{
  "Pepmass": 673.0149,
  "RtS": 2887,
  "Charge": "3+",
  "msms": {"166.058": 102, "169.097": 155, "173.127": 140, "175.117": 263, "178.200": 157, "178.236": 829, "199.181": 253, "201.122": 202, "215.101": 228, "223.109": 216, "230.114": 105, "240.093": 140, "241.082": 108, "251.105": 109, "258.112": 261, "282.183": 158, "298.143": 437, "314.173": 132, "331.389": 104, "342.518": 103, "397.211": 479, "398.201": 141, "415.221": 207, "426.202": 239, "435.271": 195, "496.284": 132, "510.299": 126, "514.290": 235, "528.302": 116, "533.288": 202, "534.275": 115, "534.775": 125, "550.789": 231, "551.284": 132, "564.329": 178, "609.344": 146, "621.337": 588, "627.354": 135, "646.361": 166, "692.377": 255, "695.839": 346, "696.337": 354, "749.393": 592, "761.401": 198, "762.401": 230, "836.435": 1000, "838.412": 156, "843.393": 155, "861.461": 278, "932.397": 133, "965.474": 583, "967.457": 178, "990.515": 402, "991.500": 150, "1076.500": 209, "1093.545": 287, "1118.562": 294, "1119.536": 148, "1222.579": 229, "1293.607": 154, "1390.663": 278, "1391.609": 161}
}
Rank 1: VDVTVLPAEQESGAGEFLR
Confidence: 0.99
Modifications: none; Molecular formula: C88H141N23O31; Calculated mass: 2016.0164 Da; Explained intensity: 53%; Source protein: Uncharacterized protein (I4F81_001363, A0ACC3BMM8); Residues: 241-259
Fragment annotation:
y1: 175.117
y3: 435.271
y5: 621.337
y6: 692.377
y7: 749.393
y8: 836.435
y9: 965.474
y10: 1093.545
y11: 1222.579
y12: 1293.607
y13: 1390.663
y13²⁺: 695.839
b2: 215.101
b3: 314.173
b4: 415.221
b5: 514.290
y10-NH3: 1076.500
b4-H2O: 397.211
b5-H2O: 496.284
int PA: 169.097
int VT: 201.122
int LPA: 282.183
int PAE: 298.143
int PAEQ: 426.202
y13²⁺+i: 696.337

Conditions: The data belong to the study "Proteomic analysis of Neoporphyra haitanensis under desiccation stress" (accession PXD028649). Species: Pyropia haitanensis. Sample details: material: thalli; treatment: hydrated (control). Proteins were cut into peptides with trypsin. Precursors were fragmented using HCD; instrument: Orbitrap Fusion Lumos.